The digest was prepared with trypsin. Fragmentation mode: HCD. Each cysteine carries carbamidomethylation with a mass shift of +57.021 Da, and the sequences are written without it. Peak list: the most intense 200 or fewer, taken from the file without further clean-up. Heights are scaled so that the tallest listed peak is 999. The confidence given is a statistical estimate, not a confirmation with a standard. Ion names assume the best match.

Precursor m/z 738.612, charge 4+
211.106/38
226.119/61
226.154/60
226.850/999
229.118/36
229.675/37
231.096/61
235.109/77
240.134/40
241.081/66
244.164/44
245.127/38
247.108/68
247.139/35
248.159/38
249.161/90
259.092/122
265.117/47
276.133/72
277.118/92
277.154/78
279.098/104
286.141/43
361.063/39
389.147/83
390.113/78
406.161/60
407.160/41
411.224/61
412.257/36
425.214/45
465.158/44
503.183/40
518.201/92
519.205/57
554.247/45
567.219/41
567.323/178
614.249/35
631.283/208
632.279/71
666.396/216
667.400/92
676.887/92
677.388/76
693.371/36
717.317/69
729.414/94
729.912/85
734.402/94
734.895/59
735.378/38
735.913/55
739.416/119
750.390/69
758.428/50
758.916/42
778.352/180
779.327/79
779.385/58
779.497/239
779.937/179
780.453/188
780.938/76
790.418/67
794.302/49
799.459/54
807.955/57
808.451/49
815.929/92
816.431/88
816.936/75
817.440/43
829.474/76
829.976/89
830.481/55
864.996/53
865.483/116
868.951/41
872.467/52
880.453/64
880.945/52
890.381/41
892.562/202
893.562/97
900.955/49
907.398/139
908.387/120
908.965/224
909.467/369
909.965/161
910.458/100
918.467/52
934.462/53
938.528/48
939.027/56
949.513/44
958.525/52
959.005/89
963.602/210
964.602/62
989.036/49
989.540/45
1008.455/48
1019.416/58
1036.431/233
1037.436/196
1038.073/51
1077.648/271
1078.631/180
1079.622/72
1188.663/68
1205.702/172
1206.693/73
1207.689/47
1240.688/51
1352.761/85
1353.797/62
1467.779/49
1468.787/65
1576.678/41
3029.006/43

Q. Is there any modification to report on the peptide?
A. Negative.

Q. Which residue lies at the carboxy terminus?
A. K = lysine.

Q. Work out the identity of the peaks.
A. 226.12 is b2-NH3, 248.16 is y2, 286.14 is internal EVG, 389.15 is internal CDL, 406.16 is internal FEE, 411.22 is y3, 412.26 is internal NALI, 465.16 is internal GEYD, 518.20 is b4, 519.21 is b4 isotope, 567.32 is y4, 614.25 is b5-NH3, 631.28 is b5, 666.40 is y5, 667.40 is y5 isotope, 676.89 is y11²⁺, 677.39 is y11²⁺ isotope, 734.40 is y12²⁺, 778.35 is b6, 815.93 is y13²⁺, 816.43 is y13²⁺ isotope, 816.94 is y13²⁺ 2nd isotope, 817.44 is y13²⁺ 3rd isotope, 880.45 is y14²⁺, 890.38 is b7-NH3, 892.56 is y7, 893.56 is y7 isotope, 907.40 is b7, 908.97 is y15²⁺, 909.47 is y15²⁺ isotope, 909.97 is y15²⁺ 2nd isotope, 963.60 is y8, 964.60 is y8 isotope, 1019.42 is b8-NH3, 1036.43 is b8, 1037.44 is b8 isotope, 1077.65 is y9, 1188.66 is y10-NH3, 1205.70 is y10, 1352.76 is y11, 1467.78 is y12, 1468.79 is y12 isotope

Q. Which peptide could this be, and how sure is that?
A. KNCDLFEEVGEYDFQNALIVRYTK
Posterior probability: 99%

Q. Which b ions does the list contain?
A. b4, b5, b6, b7 and b8.

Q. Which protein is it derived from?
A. Albumin (ALB, P35747), residues 413 to 436.